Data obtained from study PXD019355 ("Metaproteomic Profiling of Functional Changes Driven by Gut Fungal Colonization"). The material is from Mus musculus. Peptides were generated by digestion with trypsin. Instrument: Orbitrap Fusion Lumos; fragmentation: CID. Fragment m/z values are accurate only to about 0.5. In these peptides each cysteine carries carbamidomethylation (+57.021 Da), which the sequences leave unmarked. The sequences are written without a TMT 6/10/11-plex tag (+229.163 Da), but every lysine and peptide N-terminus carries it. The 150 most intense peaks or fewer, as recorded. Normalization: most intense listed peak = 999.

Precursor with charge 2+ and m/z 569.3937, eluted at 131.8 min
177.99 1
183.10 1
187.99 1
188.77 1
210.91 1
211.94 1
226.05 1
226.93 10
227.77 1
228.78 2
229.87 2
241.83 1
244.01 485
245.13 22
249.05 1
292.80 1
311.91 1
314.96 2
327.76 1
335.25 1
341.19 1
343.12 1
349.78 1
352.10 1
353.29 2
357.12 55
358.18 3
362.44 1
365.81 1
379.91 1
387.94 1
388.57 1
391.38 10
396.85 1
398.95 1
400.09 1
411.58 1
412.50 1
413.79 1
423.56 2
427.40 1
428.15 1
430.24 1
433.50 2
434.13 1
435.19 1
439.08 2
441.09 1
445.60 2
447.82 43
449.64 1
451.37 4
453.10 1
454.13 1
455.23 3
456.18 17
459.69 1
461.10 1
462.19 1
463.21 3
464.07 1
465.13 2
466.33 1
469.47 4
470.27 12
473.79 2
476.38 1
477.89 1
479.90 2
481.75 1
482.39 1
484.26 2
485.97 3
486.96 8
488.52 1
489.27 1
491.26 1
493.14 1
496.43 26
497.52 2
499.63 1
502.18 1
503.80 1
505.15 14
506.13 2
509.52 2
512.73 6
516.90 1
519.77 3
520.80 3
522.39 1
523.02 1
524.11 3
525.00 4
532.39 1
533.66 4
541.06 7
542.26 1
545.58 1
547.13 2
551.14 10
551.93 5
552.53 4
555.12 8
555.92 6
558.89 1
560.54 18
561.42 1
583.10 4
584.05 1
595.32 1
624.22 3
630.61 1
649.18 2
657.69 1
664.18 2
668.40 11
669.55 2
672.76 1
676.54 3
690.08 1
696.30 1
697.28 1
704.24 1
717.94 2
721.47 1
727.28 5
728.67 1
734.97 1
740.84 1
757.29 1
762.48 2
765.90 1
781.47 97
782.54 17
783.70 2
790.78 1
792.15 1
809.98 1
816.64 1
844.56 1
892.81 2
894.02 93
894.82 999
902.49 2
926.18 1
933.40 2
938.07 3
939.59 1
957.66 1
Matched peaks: 244.01 [y2] | 357.12 [y3] | 358.18 [y3 iso1] | 781.47 [b5] | 782.54 [b5 iso1] | 894.82 [b6]
Sequence: VLILIIPQ - 85%
Molecular formula: C53[13C]4H101N10[15N]O12; Precursor mass error: -0.6 ppm; Explained intensity: 76%; Cleavages seen: 2 of 7; Protein: Alcohol dehydrogenase 6A (class V) (Adh6a, E9Q5Z6); Specificity: one end was not made by the enzyme